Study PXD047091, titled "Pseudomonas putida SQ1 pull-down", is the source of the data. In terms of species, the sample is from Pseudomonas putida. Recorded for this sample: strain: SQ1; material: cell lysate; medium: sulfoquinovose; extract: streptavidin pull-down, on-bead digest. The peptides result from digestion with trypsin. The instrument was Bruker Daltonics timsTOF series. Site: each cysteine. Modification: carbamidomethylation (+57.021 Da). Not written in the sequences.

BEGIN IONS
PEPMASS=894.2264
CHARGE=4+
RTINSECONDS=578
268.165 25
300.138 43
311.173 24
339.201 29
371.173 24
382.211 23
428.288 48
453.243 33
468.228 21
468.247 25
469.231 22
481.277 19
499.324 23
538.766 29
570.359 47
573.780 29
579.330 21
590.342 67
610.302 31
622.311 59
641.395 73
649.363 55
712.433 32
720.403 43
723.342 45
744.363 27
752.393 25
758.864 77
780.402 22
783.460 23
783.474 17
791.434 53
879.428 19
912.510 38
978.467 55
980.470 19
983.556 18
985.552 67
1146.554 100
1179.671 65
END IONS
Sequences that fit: {"TPAAQQFYAPAPM(ox)AAAPAAAPVAAAAPVAEAAAAAPALK isolated at M+1": "leaning, 70%", "TPAAQQFYAPAPMAAAPAAAP(ox)VAAAAPVAEAAAAAPALK isolated at M+1": "doubtful, 10%", "TPAAQQFYAPAPMAAAP(ox)AAAPVAAAAPVAEAAAAAPALK isolated at M+1": "doubtful, 10%"}
Positional isomers that this scan does not fully resolve.
Taxon: Pseudomonas putida
Measured neutral mass: 3572.876 Da (M+1 peak)
Ions assigned (top candidate):
1146.554,b11+
641.395,y7+
985.552,y23++
590.342,y13++
1179.671,y13+
978.467,b9+
428.288,y4+
570.359,y6+
912.510,y10+
712.433,y8+
339.201,AAPV internal
744.363,b7+
268.165,APV internal
468.247,PVAEA internal
311.173,AAAP internal
499.324,y5+
469.231,b5+
481.277,PVAAAA internal
983.556,y11+
783.474,y9+